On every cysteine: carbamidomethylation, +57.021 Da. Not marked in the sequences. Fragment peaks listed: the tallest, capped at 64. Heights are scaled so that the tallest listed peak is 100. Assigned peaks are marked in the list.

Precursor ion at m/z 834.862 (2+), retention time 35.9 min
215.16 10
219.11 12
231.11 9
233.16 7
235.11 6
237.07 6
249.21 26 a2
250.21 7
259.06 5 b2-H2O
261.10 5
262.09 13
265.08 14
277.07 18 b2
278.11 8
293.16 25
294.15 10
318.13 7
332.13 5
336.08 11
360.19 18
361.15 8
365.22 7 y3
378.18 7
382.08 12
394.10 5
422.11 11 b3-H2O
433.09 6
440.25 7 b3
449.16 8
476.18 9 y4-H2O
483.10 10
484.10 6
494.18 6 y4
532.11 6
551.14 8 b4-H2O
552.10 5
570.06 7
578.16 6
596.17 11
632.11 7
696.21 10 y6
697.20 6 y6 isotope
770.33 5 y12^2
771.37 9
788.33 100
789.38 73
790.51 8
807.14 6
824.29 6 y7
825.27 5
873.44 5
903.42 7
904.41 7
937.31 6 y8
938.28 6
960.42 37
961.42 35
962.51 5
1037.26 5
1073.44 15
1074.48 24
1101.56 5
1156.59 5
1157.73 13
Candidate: EFYEYLQSDEAM(ox)K
Certainty: 99%
Also possible: -
Mods: oxidation on M12
Theoretical neutral mass: 1667.7025 Da
Share of listed intensity explained: 17%
Backbone bonds with an ion: 8 of 12
Organism: Bacillus subtilis
Neutral mass: 1667.709 Da
Order taken from the database: E4-Y5, S8-D9, A11-K13

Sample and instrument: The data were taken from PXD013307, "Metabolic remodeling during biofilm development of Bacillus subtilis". The analysed material came from Bacillus subtilis subsp. subtilis NCIB 3610 = ATCC 6051 = DSM 10. Proteins were subjected to digestion with trypsin. MS/MS fragmentation: HCD. Low-resolution MS/MS; allow 0.5 m/z on fragment masses.